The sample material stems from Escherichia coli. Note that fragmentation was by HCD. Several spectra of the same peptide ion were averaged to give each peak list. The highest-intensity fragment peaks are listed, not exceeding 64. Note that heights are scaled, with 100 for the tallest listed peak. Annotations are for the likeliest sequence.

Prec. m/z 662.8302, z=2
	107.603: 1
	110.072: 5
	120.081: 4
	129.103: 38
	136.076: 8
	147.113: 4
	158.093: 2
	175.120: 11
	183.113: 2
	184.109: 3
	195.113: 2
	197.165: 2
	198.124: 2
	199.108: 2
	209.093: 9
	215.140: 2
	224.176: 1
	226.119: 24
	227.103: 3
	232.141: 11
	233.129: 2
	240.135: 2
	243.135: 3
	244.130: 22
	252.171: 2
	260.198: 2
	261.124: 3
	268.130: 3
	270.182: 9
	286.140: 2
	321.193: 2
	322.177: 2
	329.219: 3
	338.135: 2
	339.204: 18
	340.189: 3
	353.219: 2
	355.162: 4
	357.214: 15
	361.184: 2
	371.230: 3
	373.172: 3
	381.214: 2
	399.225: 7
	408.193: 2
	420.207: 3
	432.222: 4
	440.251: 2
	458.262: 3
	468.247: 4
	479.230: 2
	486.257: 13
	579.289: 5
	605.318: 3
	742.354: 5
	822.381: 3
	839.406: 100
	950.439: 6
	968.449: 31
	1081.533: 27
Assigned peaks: imm(F) at 120.08, imm(Y) at 136.08, y1-NH3 at 158.09, y1 at 175.12, int. LE-CO at 215.14, b2-H2O at 226.12, b2-NH3 at 227.10, y2 at 232.14, int. PY-CO at 233.13, int. LE at 243.14, b2 at 244.13, int. PY at 261.12, a3 at 329.22, b3-H2O at 339.20, b3-NH3 at 340.19, int. KLE-H2O at 353.22, b3 at 357.21, y3 at 361.18, int. KLE at 371.23, int. PYF at 408.19, y7²⁺ at 420.21, y4 at 432.22, a4 at 458.26, b4-H2O at 468.25, int. PYFA at 479.23, b4 at 486.26, y5 at 579.29, y10²⁺ at 605.32, y6 at 742.35, y7-NH3 at 822.38, y7 at 839.41, y8-H2O at 950.44, y8 at 968.45, y9 at 1081.53
Proposed sequence: DKLEPYFAEGR
Reliability: very high
Calculated monoisotopic mass: 1323.6459 Da
Matched intensity: 75%
Cleavages seen: 10 of 10
Stretches of unproven order: none